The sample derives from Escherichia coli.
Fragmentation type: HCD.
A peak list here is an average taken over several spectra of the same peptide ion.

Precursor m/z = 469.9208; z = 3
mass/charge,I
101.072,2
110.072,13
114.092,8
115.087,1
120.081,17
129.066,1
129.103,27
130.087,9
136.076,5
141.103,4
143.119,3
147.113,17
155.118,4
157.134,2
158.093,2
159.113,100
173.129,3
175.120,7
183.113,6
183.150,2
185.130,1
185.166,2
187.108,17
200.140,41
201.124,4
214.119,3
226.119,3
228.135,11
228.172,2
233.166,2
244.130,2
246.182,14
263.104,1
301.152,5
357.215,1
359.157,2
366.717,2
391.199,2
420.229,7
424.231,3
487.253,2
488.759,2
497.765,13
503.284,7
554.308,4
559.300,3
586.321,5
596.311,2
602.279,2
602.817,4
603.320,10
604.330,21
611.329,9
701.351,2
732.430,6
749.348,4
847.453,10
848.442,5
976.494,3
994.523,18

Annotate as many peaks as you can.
{"147.113": "y1", "246.182": "y2", "503.284": "y5", "604.330": "y6", "732.430": "y7", "366.717": "y7++", "847.453": "y8", "424.231": "y8++", "994.523": "y9", "497.765": "y9++", "554.308": "y10++", "611.329": "y11++", "187.108": "b2", "301.152": "b3", "129.103": "y1-H2O", "130.087": "y1-NH3", "228.172": "y2-H2O", "357.215": "y3-H2O", "586.321": "y6-H2O", "488.759": "y9-H2O++", "602.817": "y11-NH3++", "159.113": "a2", "101.072": "int GA-CO", "129.066": "int GA", "200.140": "int NI-CO", "214.119": "int VN", "228.135": "int NI", "244.130": "int DK", "263.104": "int FD", "359.157": "int TGAE", "391.199": "int FDK", "120.081": "F immonium"}

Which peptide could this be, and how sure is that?
* SVNIFDKTGAEVK (99%)